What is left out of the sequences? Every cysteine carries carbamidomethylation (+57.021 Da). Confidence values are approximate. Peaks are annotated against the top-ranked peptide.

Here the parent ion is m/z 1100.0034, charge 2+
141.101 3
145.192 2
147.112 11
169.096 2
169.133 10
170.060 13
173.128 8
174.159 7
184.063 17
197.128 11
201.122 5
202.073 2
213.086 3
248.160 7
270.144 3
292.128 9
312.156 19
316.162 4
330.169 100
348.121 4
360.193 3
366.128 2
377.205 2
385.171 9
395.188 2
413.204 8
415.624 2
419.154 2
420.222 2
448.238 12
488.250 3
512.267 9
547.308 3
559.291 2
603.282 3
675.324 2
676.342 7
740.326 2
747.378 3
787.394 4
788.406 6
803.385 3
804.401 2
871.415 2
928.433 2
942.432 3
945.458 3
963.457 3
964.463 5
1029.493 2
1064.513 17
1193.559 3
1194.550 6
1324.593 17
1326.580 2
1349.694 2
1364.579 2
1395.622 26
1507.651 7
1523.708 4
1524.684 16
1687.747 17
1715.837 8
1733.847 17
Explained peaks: {"y1+": 147.112, "y2+": 248.160, "y3+": 377.205, "y4+": 448.238, "y5+": 547.308, "y6+": 676.342, "y7+": 747.378, "y9+": 963.457, "y10+": 1064.513, "y11+": 1193.559, "y12+": 1324.593, "y13+": 1395.622, "y14+": 1524.684, "y15+": 1687.747, "y17++": 942.432, "b2+": 201.122, "b4+": 413.204, "b5+": 512.267, "b6+": 675.324, "y9-H2O+": 945.458, "y14-NH3+": 1507.651, "b4-H2O+": 395.188, "a2+": 173.128, "internal DPV": 312.156, "internal PVY": 360.193}
Top hit: SIDPVYQ[Deamidated]AMETSEAEVAETK, probability 0.98
Modifications: deamidation on Q7
Monoisotopic mass: 2197.9937 Da
Cleavages seen: 17 of 19
Protein match: E3 ubiquitin-protein ligase RBBP6 (rbpl-1, O62235)
Location: 702-721
Organism: Caenorhabditis elegans
Order not fixed by the main ion series: S1-I2, S12-E13

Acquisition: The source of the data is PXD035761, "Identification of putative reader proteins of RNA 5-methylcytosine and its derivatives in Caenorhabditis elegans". The sample under study is from Caenorhabditis elegans. Sample details: material: whole worm lysate, RNA bait pulldown; time: gravid adult; medium: NGM plates with E. coli HB101. Proteins were subjected to digestion with trypsin. These spectra were measured on Q Exactive. Fragments with a clear isotope pattern were recalculated as singly charged ions.